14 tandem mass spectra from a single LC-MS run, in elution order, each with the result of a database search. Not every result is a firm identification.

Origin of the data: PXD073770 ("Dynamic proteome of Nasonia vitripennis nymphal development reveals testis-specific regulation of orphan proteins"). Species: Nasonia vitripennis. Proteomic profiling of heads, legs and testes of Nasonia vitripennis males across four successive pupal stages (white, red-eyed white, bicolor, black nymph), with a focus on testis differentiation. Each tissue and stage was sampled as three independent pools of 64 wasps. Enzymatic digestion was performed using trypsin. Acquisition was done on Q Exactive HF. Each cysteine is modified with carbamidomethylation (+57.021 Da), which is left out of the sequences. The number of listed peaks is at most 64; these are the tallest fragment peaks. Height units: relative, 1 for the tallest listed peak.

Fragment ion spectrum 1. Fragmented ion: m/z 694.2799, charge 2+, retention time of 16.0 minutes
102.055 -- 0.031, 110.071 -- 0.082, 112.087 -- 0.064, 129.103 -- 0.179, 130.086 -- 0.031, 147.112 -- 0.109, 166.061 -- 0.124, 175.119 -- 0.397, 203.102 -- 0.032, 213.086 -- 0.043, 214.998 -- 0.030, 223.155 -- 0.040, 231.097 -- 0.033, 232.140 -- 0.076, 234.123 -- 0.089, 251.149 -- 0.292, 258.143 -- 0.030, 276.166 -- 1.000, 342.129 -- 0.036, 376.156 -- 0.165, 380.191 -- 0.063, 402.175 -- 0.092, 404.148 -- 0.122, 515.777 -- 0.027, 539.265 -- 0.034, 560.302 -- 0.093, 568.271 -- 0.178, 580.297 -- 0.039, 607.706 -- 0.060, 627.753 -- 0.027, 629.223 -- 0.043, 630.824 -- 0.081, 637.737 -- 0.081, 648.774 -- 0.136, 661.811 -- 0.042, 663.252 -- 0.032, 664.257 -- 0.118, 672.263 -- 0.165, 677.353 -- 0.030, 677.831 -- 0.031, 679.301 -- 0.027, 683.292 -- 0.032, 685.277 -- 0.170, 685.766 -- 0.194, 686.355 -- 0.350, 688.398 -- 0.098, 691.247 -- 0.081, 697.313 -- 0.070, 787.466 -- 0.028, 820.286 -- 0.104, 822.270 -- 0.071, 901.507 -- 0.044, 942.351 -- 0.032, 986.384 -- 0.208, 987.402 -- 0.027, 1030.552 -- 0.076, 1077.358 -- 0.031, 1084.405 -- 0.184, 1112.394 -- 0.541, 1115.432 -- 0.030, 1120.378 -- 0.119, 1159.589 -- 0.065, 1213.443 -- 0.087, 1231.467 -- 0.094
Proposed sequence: IHECEEYETR and a sodium ion in place of a proton (+21.982 Da), position not fixed by the fragments
Est. probability: 90%
Annotation: E immonium at 102.055, H immonium at 110.071, R-NH3 immonium at 112.087, y1 at 175.119, ET-CO internal at 203.102, ET-H2O internal at 213.086, a2 at 223.155, ET internal at 231.097, b2 at 251.149, y2 at 276.166, b3 at 402.175, y4 at 568.271, y9-NH3++ at 629.223, y9++ at 637.737, a5 at 663.252, y5-H2O at 679.301, precursor-H2O++ at 685.277, precursor-NH3++ at 685.766, b5 at 691.247, y5 at 697.313, b6 at 820.286, y7 at 986.384, a8 at 1084.405, b8 at 1112.394, y8-NH3 at 1120.378, b9 at 1213.443

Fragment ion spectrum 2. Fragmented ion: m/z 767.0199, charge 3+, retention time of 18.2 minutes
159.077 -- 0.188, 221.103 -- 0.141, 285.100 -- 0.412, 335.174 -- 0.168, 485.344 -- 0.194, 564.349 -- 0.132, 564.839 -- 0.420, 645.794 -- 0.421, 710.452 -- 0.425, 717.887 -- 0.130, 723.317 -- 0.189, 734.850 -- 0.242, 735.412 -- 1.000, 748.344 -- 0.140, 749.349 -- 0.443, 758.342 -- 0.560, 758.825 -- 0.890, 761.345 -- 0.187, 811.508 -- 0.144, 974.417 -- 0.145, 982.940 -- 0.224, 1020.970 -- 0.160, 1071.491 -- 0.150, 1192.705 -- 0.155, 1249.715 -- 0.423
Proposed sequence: SATGENDRVQGQGHGNQIN(deam)GMK
Est. probability: 45%
Annotation: b2 at 159.077, y3 at 335.174, y14++ at 734.850, precursor-NH3+++ at 761.345, b19-NH3++ at 974.417, b19++ at 982.940

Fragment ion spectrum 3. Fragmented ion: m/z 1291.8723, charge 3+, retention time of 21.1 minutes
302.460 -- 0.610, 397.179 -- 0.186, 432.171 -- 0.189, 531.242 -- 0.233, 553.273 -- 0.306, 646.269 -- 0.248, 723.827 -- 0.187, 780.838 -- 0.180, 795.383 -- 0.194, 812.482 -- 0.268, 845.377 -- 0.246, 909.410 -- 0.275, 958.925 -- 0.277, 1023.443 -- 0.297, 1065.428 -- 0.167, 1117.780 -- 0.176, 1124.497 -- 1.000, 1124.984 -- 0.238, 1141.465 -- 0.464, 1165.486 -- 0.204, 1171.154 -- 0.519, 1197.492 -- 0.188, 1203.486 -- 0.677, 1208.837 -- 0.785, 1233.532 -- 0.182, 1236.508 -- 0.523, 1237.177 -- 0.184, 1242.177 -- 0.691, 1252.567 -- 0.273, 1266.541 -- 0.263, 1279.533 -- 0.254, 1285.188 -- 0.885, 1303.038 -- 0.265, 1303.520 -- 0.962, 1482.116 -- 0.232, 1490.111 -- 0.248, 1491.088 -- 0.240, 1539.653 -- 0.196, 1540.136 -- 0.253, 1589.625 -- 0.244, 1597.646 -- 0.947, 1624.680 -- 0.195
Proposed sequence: TGEHKNQNSQQGHNQNNQ(deam)SDNEDKMDVDSSAADVE with an M+2 precursor
Est. probability: 20%
Runners-up: TGEHKNQNSQQGHNQNNQSDNEDKMDVDSSAADVE with an M+3 precursor (15%); TGEHKNQNSQQGHNQN(deam)NQSDNEDKMDVDSSAADVE with an M+2 precursor (15%); TGEHKNQNSQQGHNQ(deam)NNQSDNEDKMDVDSSAADVE with an M+2 precursor (15%)
The 1 Da shift has two readings: isotope or deamidation.
Annotation for the first candidate: b5 at 553.273, b13++ at 723.827, b14++ at 780.838, b7 at 795.383, b8 at 909.410, b17++ at 958.925, b18++ at 1023.443, b10 at 1124.497, b11 at 1252.567, y12 at 1266.541, precursor-H2O+++ at 1285.188, b23++ at 1303.520, y27++ at 1482.116, b27++ at 1540.136, b28++ at 1597.646, y15 at 1624.680

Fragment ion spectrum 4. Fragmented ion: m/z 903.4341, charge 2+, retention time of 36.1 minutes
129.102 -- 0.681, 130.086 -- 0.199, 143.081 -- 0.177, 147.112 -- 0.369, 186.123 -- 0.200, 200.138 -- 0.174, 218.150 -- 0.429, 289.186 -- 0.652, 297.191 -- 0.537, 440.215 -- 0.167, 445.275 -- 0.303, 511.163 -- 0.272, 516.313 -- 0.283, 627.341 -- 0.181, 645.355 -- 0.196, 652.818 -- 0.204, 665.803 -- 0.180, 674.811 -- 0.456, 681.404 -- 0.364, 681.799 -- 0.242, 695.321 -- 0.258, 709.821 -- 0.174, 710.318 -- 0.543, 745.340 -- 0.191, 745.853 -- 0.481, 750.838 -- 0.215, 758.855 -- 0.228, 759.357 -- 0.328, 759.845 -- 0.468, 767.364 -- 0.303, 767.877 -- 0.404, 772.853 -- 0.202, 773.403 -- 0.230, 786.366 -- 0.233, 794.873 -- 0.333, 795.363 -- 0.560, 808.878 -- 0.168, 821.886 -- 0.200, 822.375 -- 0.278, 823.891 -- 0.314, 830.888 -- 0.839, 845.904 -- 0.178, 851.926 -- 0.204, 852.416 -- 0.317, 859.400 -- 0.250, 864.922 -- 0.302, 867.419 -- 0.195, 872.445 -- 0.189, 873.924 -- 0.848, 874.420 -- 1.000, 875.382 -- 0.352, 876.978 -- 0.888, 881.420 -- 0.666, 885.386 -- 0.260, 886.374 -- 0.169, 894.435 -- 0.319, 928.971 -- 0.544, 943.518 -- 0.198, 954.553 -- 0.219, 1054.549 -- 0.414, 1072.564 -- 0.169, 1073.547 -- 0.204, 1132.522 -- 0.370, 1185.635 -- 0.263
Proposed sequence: AAEPAKIEAVQEAGVAAK + an iron(III) ion in place of three protons (+52.911 Da) (site open)
Est. probability: 90%
Annotation: y1-H2O at 129.102, y1-NH3 at 130.086, b2 at 143.081, y1 at 147.112, y2-H2O at 200.138, y2 at 218.150, y3 at 289.186, PAK internal at 297.191, b5 at 440.215, y5 at 445.275, y6 at 516.313, y7-H2O at 627.341, y7 at 645.355, b7 at 681.404, b14++ at 709.821, b15-NH3++ at 750.838, b15++ at 759.357, y15++ at 767.877, y8 at 773.403, b16++ at 794.873, y16-NH3++ at 823.891, y17-NH3++ at 859.400, precursor-H2O++ at 894.435, y10 at 943.518

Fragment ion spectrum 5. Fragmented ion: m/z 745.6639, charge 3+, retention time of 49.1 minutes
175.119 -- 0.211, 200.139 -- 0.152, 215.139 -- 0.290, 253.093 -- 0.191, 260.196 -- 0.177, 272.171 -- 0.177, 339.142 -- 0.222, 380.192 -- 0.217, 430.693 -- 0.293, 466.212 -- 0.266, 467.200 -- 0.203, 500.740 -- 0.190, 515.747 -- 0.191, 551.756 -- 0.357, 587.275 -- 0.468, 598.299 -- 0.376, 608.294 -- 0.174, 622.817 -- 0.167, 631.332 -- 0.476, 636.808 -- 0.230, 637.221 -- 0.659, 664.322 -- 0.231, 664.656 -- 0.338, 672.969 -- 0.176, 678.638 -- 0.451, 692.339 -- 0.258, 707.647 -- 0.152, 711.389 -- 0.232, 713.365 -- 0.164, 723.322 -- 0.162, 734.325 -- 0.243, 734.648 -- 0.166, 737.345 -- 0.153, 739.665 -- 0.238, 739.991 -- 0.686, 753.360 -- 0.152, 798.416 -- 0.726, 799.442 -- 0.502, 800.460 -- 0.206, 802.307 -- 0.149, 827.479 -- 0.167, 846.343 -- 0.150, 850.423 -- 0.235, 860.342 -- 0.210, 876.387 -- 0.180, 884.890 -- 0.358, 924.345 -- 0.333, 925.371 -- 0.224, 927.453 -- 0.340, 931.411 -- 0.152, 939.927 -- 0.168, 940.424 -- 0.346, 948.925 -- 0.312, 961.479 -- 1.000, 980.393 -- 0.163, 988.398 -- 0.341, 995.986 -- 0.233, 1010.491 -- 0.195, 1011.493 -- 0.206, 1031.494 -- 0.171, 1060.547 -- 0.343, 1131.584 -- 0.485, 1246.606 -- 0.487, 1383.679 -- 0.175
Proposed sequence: unassigned

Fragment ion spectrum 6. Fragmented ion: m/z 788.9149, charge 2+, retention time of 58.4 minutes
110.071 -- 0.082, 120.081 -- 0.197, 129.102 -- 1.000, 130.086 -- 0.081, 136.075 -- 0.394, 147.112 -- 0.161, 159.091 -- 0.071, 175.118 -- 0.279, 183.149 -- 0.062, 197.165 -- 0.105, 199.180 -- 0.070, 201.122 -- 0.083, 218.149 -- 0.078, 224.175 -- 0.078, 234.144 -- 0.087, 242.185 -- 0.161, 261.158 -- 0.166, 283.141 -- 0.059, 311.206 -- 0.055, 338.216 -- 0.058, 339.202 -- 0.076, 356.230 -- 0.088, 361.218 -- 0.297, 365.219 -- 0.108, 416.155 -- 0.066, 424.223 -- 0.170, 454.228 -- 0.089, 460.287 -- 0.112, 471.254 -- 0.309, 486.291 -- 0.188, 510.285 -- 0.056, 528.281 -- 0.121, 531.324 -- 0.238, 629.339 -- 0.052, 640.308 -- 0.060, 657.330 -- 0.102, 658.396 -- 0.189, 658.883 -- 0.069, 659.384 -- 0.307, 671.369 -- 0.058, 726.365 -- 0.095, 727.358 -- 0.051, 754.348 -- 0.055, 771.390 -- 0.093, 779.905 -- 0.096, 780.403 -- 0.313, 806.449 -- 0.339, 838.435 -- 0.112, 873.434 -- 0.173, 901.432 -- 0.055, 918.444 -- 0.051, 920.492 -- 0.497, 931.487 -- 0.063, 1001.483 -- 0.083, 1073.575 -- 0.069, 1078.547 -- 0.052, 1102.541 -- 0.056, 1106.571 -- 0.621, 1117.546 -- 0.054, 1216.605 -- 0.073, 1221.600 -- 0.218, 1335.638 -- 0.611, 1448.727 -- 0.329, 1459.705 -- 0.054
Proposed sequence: KLNDWNFQAVSVR
Est. probability: 99%
Formula: C71H109N21O20
Precursor mass error: -0.3 ppm
Bonds covered: 11 of 12
Annotation: F immonium at 120.081, W immonium at 159.091, y1 at 175.118, b2-H2O at 224.175, b2 at 242.185, b3-H2O at 338.216, b3-NH3 at 339.202, b3 at 356.230, y3 at 361.218, NDW internal at 416.155, b4-NH3 at 454.228, y4 at 460.287, b4 at 471.254, y5 at 531.324, a5 at 629.339, b5-NH3 at 640.308, b5 at 657.330, y6 at 659.384, b6-NH3 at 754.348, precursor-H2O++ at 779.905, precursor-NH3++ at 780.403, y7 at 806.449, b7 at 918.444, y8 at 920.492, y9 at 1106.571, b9 at 1117.546, b10 at 1216.605, y10 at 1221.600, y11 at 1335.638, y12 at 1448.727

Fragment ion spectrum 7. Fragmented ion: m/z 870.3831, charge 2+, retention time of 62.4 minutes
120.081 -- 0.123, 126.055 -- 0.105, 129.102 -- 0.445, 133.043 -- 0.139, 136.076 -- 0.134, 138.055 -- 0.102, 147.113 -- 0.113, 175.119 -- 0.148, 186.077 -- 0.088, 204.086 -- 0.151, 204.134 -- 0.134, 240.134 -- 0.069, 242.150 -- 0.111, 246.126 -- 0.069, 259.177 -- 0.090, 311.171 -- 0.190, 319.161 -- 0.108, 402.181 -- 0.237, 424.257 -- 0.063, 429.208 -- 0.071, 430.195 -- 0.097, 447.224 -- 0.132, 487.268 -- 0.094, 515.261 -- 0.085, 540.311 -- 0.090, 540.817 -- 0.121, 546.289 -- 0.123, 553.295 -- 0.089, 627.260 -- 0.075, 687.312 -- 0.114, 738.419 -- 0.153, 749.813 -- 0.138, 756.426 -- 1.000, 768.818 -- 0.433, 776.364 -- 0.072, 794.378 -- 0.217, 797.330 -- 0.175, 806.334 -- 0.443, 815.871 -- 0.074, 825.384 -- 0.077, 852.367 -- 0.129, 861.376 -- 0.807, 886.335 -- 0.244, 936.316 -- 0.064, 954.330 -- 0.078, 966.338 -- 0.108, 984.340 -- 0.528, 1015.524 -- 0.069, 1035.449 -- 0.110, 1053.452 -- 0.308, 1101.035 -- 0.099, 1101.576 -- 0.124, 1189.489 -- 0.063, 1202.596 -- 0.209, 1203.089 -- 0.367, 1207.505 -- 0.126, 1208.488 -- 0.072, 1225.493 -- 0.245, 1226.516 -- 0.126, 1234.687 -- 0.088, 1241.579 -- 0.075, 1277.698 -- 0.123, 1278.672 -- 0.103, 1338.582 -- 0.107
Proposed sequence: AGLCIGDSGDPLVQDGK, carrying a calcium ion in place of two protons (+37.947 Da) at an undetermined site
Est. probability: 90%
Annotation: y1-H2O at 129.102, C(cam) immonium at 133.043, y1 at 147.113, y2 at 204.134, b3 at 242.150, y3 at 319.161, b4 at 402.181, y4-H2O at 429.208, y4-NH3 at 430.195, y4 at 447.224, a5 at 487.268, b5 at 515.261, y5 at 546.289, PLVQD internal at 553.295, b7 at 687.312, y7-H2O at 738.419, y14++ at 749.813, y7 at 756.426, precursor-H2O++ at 861.376, b10-H2O at 966.338, b10 at 984.340, y10-H2O at 1035.449, y10 at 1053.452, y12 at 1225.493, y13 at 1338.582

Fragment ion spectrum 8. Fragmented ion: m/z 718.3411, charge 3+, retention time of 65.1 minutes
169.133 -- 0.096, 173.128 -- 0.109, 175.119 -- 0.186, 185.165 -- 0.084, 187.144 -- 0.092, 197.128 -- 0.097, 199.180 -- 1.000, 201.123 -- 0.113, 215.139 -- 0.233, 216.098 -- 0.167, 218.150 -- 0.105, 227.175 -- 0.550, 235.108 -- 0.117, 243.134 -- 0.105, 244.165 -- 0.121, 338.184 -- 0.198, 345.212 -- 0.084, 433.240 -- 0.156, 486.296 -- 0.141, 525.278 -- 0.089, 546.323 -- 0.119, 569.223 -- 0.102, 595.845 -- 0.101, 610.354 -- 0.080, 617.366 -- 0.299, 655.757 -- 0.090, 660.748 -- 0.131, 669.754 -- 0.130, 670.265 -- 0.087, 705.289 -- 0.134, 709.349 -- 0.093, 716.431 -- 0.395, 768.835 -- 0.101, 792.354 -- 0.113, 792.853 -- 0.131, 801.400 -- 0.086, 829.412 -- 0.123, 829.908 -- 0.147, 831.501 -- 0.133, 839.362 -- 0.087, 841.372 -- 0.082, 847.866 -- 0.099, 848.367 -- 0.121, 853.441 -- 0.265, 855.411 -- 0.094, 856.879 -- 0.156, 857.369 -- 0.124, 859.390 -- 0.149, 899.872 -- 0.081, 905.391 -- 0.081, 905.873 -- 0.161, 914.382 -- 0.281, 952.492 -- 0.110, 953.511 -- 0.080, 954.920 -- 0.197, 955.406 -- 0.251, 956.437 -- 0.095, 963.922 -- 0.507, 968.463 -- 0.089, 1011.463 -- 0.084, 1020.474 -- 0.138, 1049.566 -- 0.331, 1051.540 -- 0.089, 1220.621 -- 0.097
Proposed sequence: LLVDEANNDDNSVVALSQAK and a potassium ion in place of a proton (+37.956 Da), position not fixed by the fragments
Est. probability: 90%
Annotation: a2 at 199.180, y2-NH3 at 201.123, SQ internal at 216.098, y2 at 218.150, b2 at 227.175, y4 at 433.240, y5 at 546.323, y6 at 617.366, y7 at 716.431, y15++ at 792.354, y15++ iso1 at 792.853, y16-H2O++ at 847.866, y16-NH3++ at 848.367, y16++ at 856.879, y17-H2O++ at 905.391, y17-NH3++ at 905.873, y17++ at 914.382, y18-H2O++ at 954.920, y18-NH3++ at 955.406, y18++ at 963.922, y19-H2O++ at 1011.463, y19++ at 1020.474

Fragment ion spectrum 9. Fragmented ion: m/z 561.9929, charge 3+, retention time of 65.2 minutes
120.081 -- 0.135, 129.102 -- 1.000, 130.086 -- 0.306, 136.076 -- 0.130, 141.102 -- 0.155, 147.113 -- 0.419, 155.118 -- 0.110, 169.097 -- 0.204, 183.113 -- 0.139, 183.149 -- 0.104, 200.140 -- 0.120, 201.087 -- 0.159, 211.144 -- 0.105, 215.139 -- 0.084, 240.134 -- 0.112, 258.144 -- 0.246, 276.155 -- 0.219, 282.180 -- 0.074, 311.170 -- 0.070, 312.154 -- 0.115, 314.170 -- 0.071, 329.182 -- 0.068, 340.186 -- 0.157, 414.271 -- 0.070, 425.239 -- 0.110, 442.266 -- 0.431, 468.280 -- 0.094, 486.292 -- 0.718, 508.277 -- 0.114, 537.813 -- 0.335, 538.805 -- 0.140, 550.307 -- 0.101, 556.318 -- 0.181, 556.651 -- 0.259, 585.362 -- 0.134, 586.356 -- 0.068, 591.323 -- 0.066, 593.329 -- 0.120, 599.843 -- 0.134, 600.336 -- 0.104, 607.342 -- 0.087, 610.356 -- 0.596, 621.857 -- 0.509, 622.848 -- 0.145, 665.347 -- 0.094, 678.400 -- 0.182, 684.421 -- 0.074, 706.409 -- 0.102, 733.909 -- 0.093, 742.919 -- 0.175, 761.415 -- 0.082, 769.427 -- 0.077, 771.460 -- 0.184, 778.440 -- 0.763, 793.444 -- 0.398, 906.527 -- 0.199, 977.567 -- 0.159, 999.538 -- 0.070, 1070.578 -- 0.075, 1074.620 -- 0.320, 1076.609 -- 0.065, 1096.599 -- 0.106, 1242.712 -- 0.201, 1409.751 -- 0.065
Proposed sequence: unidentified

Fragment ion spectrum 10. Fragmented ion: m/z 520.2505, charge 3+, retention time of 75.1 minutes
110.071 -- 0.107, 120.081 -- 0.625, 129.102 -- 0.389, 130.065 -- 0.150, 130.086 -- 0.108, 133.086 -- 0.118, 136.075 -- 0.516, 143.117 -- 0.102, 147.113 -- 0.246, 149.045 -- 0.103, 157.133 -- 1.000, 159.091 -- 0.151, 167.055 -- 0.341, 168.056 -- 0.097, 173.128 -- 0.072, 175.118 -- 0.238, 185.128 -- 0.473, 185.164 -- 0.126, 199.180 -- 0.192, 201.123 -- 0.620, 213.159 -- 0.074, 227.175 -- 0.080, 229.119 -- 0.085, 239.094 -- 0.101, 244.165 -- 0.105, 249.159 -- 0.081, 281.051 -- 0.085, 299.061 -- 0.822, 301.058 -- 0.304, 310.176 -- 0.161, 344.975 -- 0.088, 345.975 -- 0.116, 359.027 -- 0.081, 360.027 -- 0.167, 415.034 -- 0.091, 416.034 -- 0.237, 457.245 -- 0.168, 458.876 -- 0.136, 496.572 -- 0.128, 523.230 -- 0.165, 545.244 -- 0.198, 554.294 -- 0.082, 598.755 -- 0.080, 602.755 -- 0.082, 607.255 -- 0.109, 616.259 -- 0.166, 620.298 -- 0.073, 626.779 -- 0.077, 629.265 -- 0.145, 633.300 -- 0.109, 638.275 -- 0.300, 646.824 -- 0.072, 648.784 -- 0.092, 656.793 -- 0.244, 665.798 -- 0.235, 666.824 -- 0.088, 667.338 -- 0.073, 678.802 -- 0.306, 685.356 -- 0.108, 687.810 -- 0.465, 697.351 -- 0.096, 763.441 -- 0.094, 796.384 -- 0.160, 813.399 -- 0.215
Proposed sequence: no confident match

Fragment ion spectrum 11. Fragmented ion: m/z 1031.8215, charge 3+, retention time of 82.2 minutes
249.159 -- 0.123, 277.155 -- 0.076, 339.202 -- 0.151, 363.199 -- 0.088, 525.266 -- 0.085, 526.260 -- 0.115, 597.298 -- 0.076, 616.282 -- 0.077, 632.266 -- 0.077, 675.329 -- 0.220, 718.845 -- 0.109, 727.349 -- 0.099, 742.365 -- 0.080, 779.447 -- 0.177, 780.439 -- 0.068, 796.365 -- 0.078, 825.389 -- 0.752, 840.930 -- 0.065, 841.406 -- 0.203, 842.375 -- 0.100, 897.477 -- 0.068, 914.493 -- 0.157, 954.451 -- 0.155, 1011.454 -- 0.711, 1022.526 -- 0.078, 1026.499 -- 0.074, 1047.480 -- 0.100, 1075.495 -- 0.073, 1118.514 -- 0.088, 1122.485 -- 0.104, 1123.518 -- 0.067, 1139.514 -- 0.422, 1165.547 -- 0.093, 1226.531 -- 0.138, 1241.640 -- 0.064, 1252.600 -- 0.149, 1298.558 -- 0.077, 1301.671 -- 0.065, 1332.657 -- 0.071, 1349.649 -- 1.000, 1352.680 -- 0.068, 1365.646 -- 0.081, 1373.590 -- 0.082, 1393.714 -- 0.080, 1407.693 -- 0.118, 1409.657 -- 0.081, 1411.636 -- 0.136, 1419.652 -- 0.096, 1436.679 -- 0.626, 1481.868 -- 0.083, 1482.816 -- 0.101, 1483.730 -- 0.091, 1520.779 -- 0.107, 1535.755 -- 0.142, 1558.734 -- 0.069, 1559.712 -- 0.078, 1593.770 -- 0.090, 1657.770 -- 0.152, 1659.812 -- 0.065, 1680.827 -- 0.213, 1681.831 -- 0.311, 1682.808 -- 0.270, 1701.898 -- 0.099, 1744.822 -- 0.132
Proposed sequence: GKPEGM(diox)PFQM(ox)FIFVSPIQGEPMAYTSR
Est. probability: 80%
Annotation: PIQ internal at 339.202, y3 at 363.199, PIQGE internal at 525.266, y4 at 526.260, y5 at 597.298, b6 at 632.266, y12++ at 675.329, y13++ at 718.845, y7 at 825.389, y9 at 1011.454, y10-NH3 at 1122.485, y10 at 1139.514, y11 at 1252.600, b11 at 1298.558, y12 at 1349.649, b12 at 1411.636, y13-NH3 at 1419.652, y13 at 1436.679, y14 at 1535.755, b14-CH4SO at 1593.770, b14 at 1657.770, y15 at 1682.808, b15 at 1744.822

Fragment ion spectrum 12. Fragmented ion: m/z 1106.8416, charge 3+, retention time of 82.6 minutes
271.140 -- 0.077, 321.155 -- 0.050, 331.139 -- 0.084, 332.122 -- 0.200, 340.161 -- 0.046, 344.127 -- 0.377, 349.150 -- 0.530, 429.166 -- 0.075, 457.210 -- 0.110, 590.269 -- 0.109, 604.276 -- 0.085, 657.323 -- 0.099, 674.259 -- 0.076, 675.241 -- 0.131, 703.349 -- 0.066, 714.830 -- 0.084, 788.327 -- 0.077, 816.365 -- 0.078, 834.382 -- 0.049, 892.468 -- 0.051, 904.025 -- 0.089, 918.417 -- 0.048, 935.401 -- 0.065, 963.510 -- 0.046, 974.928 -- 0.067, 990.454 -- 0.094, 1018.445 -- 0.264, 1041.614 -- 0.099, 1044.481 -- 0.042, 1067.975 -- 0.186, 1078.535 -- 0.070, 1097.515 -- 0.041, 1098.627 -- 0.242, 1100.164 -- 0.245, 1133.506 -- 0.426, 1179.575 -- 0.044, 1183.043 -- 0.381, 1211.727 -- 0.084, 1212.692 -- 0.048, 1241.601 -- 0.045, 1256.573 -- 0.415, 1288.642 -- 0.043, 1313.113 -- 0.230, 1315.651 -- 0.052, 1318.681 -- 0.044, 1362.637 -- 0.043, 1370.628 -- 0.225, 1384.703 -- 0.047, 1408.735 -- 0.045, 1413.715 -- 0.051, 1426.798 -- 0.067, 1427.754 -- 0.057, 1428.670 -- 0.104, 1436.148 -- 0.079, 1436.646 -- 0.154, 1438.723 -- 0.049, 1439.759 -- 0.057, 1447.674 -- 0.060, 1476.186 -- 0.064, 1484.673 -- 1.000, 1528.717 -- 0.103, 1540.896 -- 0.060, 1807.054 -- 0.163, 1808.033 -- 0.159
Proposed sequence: QGYPMDLFVMVSNYQDDRVNQPEPTGCR with an M+2 precursor
Est. probability: 99%
Formula: C141H214N40O47S3
Bonds covered: 14 of 27
Annotation: a3 at 321.155, b3-H2O at 331.139, b3-NH3 at 332.122, NQP internal at 340.161, PMD internal at 344.127, b3 at 349.150, PMDL internal at 457.210, y5 at 590.269, PMDLF internal at 604.276, y11++ at 657.323, b6-H2O at 674.259, b6-NH3 at 675.241, PMDLFV internal at 703.349, y12++ at 714.830, b7-NH3 at 788.327, y7 at 816.365, b8-NH3 at 935.401, y16++ at 974.928, y17++ at 1018.445, y18++ at 1067.975, precursor-H2O+++ at 1100.164, y19++ at 1133.506, y20++ at 1183.043, y21++ at 1256.573, y22++ at 1313.113, y23++ at 1370.628, y12 at 1428.670, y24++ at 1436.148, y24++ iso1 at 1436.646, y25-NH3++ at 1476.186, y25++ at 1484.673

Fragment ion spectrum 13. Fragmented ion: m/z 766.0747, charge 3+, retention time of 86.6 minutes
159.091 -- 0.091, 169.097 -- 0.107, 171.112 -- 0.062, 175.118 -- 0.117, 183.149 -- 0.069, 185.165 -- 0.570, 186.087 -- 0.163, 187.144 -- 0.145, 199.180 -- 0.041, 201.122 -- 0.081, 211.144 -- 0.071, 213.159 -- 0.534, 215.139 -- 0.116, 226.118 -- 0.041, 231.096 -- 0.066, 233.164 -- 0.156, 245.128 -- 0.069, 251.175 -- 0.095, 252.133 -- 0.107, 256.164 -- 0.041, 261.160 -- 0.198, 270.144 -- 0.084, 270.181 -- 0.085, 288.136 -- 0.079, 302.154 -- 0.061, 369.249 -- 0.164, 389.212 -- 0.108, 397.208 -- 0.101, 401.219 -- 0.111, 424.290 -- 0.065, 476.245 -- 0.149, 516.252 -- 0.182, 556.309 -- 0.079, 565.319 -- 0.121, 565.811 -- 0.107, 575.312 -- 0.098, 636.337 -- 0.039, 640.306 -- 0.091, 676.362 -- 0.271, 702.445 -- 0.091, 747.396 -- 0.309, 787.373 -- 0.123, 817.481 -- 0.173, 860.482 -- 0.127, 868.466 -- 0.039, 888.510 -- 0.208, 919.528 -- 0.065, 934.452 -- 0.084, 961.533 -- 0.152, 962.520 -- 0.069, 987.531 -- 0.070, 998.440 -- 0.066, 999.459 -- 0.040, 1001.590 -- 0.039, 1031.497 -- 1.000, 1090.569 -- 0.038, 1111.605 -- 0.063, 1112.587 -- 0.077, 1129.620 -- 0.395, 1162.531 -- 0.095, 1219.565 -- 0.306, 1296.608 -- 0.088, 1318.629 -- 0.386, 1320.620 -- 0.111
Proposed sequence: IFVSFLGMDGVPATLATVSNQK with an M+1 precursor
Est. probability: 90%
Formula: C104H167N25O31S
Bonds covered: 9 of 21
Annotation: a2 at 233.164, PAT-H2O internal at 252.133, b2 at 261.160, PAT internal at 270.144, LGM internal at 302.154, y3 at 389.212, y4 at 476.245, y11-H2O++ at 556.309, y11++ at 565.319, y5 at 575.312, y6 at 676.362, y7 at 747.396, y8 at 860.482, y9 at 961.533, y11-H2O at 1111.605, y11-NH3 at 1112.587, y11 at 1129.620

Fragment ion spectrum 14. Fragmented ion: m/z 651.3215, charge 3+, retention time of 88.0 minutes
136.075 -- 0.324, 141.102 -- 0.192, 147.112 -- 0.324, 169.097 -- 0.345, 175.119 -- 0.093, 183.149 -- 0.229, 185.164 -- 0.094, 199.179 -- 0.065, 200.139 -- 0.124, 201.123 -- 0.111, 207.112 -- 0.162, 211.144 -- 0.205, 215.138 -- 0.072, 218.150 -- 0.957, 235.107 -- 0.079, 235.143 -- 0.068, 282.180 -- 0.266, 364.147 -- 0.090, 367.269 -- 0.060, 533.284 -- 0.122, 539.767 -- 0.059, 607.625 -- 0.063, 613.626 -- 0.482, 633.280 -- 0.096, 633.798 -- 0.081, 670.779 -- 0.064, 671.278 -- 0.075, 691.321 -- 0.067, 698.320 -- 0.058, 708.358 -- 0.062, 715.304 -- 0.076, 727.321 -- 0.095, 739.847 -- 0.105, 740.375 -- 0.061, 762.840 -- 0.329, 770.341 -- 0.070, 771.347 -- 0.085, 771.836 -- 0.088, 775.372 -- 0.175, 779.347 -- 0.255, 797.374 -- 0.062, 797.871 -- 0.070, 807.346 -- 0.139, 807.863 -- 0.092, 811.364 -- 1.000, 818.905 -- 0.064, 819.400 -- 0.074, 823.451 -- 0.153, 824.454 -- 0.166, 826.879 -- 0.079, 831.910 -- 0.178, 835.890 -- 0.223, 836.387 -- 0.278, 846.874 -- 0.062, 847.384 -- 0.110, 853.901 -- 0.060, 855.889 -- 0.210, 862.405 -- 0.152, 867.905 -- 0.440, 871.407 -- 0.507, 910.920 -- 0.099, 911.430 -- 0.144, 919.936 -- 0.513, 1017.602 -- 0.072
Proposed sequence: LPAIYEIYPNLFFDAK with a calcium ion in place of two protons (+37.947 Da); the site is not settled
Est. probability: 35%
Annotation: Y immonium at 136.075, y1 at 147.112, a2 at 183.149, y2-H2O at 200.139, y2-NH3 at 201.123, b2 at 211.144, y2 at 218.150, b3 at 282.180, y15+++ at 613.626, y12-H2O++ at 770.341, y12++ at 779.347, y13-H2O++ at 826.879, y13++ at 835.890, y13++ iso1 at 836.387, y14-H2O++ at 862.405, y14++ at 871.407, y15++ at 919.936